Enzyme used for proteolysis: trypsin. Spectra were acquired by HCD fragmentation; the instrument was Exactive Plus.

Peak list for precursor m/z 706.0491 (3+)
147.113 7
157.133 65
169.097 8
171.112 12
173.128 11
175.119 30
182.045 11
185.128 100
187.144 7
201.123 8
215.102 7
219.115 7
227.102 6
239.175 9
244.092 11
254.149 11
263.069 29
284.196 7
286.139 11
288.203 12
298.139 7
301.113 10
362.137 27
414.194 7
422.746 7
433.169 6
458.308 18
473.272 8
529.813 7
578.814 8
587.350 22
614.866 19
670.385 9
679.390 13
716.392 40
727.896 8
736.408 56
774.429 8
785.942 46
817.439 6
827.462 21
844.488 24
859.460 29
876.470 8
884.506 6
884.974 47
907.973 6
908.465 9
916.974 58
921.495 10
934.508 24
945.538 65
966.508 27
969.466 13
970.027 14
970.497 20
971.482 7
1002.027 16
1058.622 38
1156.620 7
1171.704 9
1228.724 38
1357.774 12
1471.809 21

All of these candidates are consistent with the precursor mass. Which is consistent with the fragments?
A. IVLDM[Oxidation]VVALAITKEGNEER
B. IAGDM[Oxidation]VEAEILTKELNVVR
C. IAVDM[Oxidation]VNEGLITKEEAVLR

Option C.

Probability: 0.99
Interpreted peaks: y1 +R (175.119) | y2 +L (288.203) | y4 +AV (458.308) | y5 +E (587.350) | y6 +E (716.392) | y7 +K (844.488) | y7 2+ (422.746) | y8 +T (945.538) | y8 2+ (473.272) | y9 +I (1058.622) | y9 2+ (529.813) | y10 +L (1171.704) | y11 +G (1228.724) | y11 2+ (614.866) | y12 +E (1357.774) | y12 2+ (679.390) | y13 +N (1471.809) | y13 2+ (736.408) | y14 2+ +V (785.942) | y15 2+ +M[Oxidation] (859.460) | y16 2+ +D (916.974) | y17 2+ +V (966.508) | y18 2+ +A (1002.027) | b2 +IA (185.128) | b3 +V (284.196) | y7-NH3 (827.462) | y12-H2O 2+ (670.385) | y13-NH3 2+ (727.896) | y16-CH4SO 2+ (884.974) | y16-H2O 2+ (907.973) | y16-NH3 2+ (908.465) | y17-CH4SO 2+ (934.508) | y18-CH4SO 2+ (970.027) | a2 (157.133) | internal AV (171.112) | internal VD (215.102) | internal NE (244.092) | internal DM[Oxidation] (263.069) | internal AVD (286.139) | internal NEG (301.113) | internal VDM[Oxidation] (362.137) | internal NEGL (414.194)